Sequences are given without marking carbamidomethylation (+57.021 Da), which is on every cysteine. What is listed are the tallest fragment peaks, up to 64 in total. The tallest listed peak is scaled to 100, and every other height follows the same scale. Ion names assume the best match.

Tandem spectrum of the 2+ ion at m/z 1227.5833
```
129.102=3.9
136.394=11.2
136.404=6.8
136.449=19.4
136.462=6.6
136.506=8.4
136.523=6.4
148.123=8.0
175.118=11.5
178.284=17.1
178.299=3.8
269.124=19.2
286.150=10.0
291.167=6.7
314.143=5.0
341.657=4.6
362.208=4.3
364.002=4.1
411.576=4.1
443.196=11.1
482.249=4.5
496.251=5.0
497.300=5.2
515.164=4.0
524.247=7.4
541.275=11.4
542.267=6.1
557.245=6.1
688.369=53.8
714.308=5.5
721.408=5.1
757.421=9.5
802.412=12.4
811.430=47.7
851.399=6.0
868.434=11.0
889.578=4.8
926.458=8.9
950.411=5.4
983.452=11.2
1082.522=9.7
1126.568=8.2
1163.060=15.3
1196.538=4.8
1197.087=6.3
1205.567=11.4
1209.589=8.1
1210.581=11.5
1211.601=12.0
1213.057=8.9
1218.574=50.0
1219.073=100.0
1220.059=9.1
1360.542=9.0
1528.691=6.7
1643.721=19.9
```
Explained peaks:
y1 175.12
y7 811.43
y8 926.46
y22++ 1163.06
b2 286.15
b7 721.41
b15 1528.69
b16 1643.72
b2-NH3 269.12
b19-NH3++ 950.41
precursor-H2O++ 1218.57
precursor-NH3++ 1219.07
ID: ERPAPAVSSTCATAEDSSVLYSR
Estimated confidence: fairly confident, 90%
PTMs: only the fixed ones
Calculated mass: 2453.1493 Da
Explained intensity: 43%
From protein: Bifunctional glutamate/proline--tRNA ligase (Eprs1, Q8CGC7)
Species: Mus musculus
Neutral mass: 2453.152 Da
Residues whose order the peaks leave open: P3-V7, S8-E15, S17-S22

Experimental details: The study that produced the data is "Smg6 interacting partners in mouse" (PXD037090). Species of origin: Mus musculus. Experimental condition: material: chromatoid body from testis; genotype: control (Smg6 floxed, Ngn3-Cre negative); extract: DDX4 immunoprecipitation (chromatoid body isolation). Protein cleavage by trypsin. Acquired on LTQ Orbitrap Elite with HCD.